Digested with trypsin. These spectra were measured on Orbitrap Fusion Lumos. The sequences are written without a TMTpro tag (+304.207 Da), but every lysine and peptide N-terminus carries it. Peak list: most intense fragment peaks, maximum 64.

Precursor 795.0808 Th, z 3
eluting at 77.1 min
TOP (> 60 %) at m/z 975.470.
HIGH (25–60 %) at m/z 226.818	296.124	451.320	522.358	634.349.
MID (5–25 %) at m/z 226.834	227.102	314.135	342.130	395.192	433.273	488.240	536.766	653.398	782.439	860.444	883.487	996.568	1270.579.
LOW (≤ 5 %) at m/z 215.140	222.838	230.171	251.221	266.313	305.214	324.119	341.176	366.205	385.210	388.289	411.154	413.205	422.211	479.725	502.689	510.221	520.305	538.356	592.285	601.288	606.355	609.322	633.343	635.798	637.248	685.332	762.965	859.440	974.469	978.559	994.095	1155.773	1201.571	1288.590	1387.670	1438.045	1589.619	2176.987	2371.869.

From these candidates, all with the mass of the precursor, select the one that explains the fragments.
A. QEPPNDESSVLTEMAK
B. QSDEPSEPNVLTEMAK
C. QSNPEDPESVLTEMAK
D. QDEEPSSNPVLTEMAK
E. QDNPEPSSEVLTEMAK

C, namely QSNPEDPESVLTEMAK.

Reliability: 99%
Peak annotations:
LT internal	215.140
PE internal	227.102
PES-H2O internal	296.124
cleaved tag	305.214
PES internal	314.135
PED-H2O internal	324.119
PED internal	342.130
PESV internal	413.205
b1	433.273
y1	451.320
b2	520.305
y2	522.358
a3	606.355
b3	634.349
y3	653.398
y4	782.439
b5	860.444
y5	883.487
b6	975.470
y6-H2O	978.559
y6	996.568
b8	1201.571
b9-H2O	1270.579
b9	1288.590
b10	1387.670